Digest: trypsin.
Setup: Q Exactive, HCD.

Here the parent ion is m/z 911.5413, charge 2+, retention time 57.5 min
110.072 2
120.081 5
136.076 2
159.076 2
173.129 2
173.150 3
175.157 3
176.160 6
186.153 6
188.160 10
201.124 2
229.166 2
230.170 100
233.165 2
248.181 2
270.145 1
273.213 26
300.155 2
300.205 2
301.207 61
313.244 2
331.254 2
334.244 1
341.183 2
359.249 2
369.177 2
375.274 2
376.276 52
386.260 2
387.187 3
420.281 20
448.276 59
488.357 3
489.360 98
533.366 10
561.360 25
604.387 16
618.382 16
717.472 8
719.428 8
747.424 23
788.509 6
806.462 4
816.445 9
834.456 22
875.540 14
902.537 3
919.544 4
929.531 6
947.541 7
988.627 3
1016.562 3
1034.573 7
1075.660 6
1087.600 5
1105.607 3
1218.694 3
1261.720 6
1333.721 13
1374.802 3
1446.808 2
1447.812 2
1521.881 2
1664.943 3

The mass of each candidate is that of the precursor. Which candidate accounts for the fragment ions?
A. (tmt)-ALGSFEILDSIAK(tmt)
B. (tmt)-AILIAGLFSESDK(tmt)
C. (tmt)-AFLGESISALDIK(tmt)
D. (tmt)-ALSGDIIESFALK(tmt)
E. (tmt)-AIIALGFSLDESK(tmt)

C fits best. Matches among the b and y ions: 8 for A, 4 for B, 23 for C, 6 for D and 4 for E.

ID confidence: firm
Annotation: immonium F = 120.081; int. SA = 159.076; int. SI-CO = 173.129; int. SI = 201.124; intact tag = 230.170; a1 = 273.213; int. LGE = 300.155; b1 = 301.207; y1-NH3 = 359.249; y1 = 376.276; int. LGES = 387.187; a2 = 420.281; b2 = 448.276; y2 = 489.360; a3 = 533.366; b3 = 561.360; y3 = 604.387; b4 = 618.382; y4 = 717.472; a5 = 719.428; b5 = 747.424; y5 = 788.509; a6 = 806.462; b6-H2O = 816.445; b6 = 834.456; y6 = 875.540; prec-H2O^2+ = 902.537; a7 = 919.544; b7-H2O = 929.531; b7 = 947.541; y7 = 988.627; b8-H2O = 1016.562; b8 = 1034.573; y8 = 1075.660; b9-H2O = 1087.600; b9 = 1105.607; b10 = 1218.694; y10 = 1261.720; b11 = 1333.721; y11 = 1374.802; b12 = 1446.808; b12 isotope = 1447.812; y12 = 1521.881